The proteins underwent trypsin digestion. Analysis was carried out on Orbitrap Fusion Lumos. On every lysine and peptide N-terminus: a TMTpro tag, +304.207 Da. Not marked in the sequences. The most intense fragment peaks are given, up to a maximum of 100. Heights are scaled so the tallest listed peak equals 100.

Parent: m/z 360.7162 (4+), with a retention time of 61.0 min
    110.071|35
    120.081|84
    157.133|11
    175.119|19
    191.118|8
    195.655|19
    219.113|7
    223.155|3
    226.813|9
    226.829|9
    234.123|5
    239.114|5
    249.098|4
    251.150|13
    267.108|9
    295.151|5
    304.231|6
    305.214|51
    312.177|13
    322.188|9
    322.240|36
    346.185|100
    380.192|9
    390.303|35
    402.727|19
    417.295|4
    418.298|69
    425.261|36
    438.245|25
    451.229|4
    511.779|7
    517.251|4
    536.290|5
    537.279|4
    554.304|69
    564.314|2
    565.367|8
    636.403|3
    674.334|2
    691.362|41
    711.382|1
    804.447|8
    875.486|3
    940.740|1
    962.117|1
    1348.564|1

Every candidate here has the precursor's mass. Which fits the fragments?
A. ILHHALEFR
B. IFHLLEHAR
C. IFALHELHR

Option: C; peptide: IFALHELHR.

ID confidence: very strong
What each peak is:
110.071  imm(H)
120.081  imm(F)
175.119  y1+
191.118  internal FA-CO
219.113  internal FA
223.155  internal LH-CO
239.114  internal HE-CO
249.098  internal HE-H2O
251.150  internal LH
267.108  internal HE
295.151  y2-NH3+
305.214  whole tag
312.177  y2+
322.188  internal ALH
346.185  y5++
380.192  internal LHE
390.303  a1+
402.727  y6++
418.298  b1+
425.261  y3+
438.245  y7++
451.229  internal ALHE
511.779  y8++
517.251  internal HELH
536.290  y4-H2O+
537.279  y4-NH3+
554.304  y4+
565.367  b2+
636.403  b3+
674.334  y5-NH3+
691.362  y5+
804.447  y6+
875.486  y7+